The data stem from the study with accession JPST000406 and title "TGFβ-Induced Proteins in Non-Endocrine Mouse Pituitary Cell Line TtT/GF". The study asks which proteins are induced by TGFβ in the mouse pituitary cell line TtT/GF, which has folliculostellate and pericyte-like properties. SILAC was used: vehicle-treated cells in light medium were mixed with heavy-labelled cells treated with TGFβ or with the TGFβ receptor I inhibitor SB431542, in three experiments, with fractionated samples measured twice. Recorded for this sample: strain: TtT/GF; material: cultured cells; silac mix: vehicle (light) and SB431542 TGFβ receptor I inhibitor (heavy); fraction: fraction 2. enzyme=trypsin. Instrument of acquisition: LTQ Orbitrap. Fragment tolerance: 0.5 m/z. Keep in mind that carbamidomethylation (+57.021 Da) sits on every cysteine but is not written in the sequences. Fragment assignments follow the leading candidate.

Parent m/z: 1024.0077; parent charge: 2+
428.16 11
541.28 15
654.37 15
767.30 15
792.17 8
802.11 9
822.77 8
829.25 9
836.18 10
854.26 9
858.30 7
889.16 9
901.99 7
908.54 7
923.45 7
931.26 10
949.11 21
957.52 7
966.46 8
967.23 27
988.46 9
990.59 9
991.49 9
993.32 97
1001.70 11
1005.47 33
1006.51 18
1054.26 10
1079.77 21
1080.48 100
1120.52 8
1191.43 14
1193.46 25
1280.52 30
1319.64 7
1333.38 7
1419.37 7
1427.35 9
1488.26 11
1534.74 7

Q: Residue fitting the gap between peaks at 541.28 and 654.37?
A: With a residue mass of 113.08, leucine or isoleucine (L/I) matches the gap of 113.09.

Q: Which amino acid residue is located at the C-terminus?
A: It is arginine (R).

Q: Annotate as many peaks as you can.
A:
| m/z | ion |
|---|---|
| 428.16 | y3 +SCR(+6) |
| 541.28 | y4 +L |
| 654.37 | y5 +I |
| 993.32 | y8 +PEI |
| 1080.48 | y9 +S |
| 1193.46 | y10 +L |
| 901.99 | y15^2+ |
| 854.26 | b7 |
| 967.23 | b8 +L |
| 1054.26 | b9 +S |
| 836.18 | b7-H2O |
| 767.30 | y6 or b6 |
| 1280.52 | y11 or b11 |

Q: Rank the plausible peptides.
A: MLMEDFSLSPEIILSCR(+6) (99%)